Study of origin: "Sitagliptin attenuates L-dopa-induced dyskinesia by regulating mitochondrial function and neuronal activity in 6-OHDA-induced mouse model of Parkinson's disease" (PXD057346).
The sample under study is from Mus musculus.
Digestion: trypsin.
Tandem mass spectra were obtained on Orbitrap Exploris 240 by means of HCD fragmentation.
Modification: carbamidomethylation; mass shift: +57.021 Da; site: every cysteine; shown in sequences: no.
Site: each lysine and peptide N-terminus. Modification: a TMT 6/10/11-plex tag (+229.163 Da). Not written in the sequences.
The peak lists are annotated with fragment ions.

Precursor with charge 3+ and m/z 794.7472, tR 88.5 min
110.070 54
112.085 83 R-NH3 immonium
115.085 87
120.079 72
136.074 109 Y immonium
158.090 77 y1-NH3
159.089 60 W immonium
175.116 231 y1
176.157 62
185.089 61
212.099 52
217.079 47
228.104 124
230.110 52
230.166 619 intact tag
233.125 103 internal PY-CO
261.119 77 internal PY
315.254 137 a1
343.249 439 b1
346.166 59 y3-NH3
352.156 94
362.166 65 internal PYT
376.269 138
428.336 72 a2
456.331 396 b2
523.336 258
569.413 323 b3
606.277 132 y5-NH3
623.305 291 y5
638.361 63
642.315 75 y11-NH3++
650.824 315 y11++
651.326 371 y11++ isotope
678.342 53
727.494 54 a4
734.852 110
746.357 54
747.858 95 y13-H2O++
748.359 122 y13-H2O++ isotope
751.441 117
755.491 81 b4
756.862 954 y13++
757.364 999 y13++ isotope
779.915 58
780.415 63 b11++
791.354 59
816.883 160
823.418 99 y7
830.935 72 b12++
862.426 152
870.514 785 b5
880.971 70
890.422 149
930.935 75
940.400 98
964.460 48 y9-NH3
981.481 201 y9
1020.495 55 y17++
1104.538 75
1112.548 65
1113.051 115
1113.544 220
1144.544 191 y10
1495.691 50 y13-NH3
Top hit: LILWDPDRYGTTVPYTSR
Confidence in the match: 99%
Modified residues: only the fixed ones
Share of listed intensity explained: 74%
Bonds covered: 12 of 17
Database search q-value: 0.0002
Protein match: MAGUK p55 subfamily member 2 (Mpp2, Q9WV34)
Neutral mass: 2381.220 Da
Residues whose order the peaks leave open: P6-D7, G10-T11, P14-S17